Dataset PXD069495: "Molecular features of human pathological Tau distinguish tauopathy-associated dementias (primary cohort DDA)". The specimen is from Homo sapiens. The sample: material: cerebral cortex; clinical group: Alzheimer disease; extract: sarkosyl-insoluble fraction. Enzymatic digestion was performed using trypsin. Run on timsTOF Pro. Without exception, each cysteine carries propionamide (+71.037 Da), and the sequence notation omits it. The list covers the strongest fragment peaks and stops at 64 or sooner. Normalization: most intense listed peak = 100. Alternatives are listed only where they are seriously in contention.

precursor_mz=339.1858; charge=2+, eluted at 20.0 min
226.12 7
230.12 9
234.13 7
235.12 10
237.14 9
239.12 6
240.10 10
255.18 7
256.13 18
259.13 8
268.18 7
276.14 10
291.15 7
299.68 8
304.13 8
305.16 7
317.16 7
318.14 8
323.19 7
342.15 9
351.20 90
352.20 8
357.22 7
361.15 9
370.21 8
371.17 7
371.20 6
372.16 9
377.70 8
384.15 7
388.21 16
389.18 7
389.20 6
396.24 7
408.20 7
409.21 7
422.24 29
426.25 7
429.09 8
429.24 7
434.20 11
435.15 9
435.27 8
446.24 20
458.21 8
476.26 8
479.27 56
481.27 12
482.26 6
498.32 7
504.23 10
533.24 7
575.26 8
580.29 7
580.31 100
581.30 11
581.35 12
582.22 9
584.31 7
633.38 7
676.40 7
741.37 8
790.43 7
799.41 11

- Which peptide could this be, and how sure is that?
  PTGAFGK
Estimated confidence: 90%

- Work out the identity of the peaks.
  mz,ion
230.12,internal TGA
256.13,b3
351.20,y3
422.24,y4
479.27,y5
580.31,y6

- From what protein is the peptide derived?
  Peroxiredoxin-5, mitochondrial (PRDX5, P30044), residues 153 to 159.